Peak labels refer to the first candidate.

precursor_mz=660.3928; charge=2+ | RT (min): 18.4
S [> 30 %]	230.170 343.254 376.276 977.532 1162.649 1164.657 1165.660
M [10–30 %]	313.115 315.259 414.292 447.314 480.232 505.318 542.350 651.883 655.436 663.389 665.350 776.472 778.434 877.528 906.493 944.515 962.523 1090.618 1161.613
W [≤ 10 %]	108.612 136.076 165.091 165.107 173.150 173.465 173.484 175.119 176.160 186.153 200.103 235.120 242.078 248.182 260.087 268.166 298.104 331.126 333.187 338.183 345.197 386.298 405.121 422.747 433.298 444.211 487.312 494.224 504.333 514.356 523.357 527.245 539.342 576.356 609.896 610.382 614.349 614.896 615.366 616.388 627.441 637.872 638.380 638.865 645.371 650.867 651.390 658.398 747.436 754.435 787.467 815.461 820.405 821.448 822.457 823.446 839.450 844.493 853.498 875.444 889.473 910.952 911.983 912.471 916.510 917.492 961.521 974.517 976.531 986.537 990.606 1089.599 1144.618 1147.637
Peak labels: y1 376.276, y2 505.318, y3 665.350, y4 778.434, y5 906.493, y6 977.532, b1 343.254, b2 414.292, b3 542.350, b4 655.436, b5 815.461, b6 944.515, y2-H2O 487.312, y5-NH3 889.473, a1 315.259, a2 386.298, a3 514.356, a4 627.441, a5 787.467, a6 916.510, p-H2O^2+ 651.390, p-NH3^2+ 651.883, tag ion 230.170
Leading candidate: [TMT6plex]-IAQLC[Carbamidomethyl]EK[TMT6plex]
Match confidence: 0.99
Calculated mass: 1318.7685 Da | Error: +2.0 ppm | Explained intensity: 45% | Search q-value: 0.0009 | Residues the ladder does not order: none

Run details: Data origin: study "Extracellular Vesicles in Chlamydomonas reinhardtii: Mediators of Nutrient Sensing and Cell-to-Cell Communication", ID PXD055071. Sample origin: Chlamydomonas reinhardtii. The sample: material: extracellular vesicles from culture medium. Digested with trypsin. Measured on Orbitrap Fusion (HCD).